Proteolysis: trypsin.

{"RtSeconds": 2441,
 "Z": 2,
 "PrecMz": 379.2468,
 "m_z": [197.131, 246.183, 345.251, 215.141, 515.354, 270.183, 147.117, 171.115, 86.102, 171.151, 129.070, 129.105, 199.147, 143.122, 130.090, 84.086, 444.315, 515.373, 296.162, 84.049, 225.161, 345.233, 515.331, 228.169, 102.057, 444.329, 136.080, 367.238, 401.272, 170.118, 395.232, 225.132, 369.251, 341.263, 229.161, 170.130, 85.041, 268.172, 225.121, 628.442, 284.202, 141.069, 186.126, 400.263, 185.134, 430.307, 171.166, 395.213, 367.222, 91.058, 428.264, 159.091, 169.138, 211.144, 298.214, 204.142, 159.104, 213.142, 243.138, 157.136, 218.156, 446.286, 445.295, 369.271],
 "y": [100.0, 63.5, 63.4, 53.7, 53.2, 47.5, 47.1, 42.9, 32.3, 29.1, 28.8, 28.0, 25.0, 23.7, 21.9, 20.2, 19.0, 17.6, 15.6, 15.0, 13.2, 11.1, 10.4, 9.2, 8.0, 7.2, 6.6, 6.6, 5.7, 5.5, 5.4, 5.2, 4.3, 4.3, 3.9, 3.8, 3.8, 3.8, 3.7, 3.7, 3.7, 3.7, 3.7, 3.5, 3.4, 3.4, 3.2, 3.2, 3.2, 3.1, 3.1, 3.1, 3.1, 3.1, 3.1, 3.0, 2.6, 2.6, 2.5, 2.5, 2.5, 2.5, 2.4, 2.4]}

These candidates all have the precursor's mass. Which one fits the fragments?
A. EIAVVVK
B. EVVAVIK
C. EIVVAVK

The answer is A, EIAVVVK. A count of matched b and y ions gives 6 for A, 2 for B and 4 for C.

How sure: almost certain
Peak labels: {"a1": 102.057, "a2": 215.141, "b2-H2O": 225.121, "b2": 243.138, "y2": 246.183, "internal AVV": 270.183, "b3-H2O": 296.162, "internal VVV": 298.214, "y3": 345.251, "internal AVVV": 369.251, "b4-H2O": 395.232, "y4": 444.315, "y5": 515.354, "y6": 628.442}